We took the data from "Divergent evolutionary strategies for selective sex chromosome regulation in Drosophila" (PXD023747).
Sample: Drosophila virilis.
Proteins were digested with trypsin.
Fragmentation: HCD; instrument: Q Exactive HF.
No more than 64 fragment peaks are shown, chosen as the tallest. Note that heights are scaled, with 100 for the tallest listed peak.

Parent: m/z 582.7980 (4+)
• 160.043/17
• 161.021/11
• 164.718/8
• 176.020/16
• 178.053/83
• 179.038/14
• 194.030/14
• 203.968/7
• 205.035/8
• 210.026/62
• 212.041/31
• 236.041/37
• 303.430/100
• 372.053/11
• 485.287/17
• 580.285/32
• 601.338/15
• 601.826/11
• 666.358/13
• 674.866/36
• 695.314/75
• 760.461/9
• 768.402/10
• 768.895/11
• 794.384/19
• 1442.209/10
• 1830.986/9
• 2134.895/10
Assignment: AGPLRHKEPNTFWVDNYQR - 0.90
Modified residues: none
Calculated monoisotopic mass: 2327.1559 Da
Precursor mass error: +3.0 ppm
Intensity explained: 24%
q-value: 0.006
Source protein: Exosome complex component RRP40 (Dvir\GJ22758, B4LVK2)
Location: 44-62
Protein's organism: Drosophila virilis
Order taken from the database: A1-K7, E8-F12, N16-R19
Ions assigned: 580.285 [y4] | 695.314 [y5] | 794.384 [y6] | 760.461 [b7] | 674.866 [b12(2+)]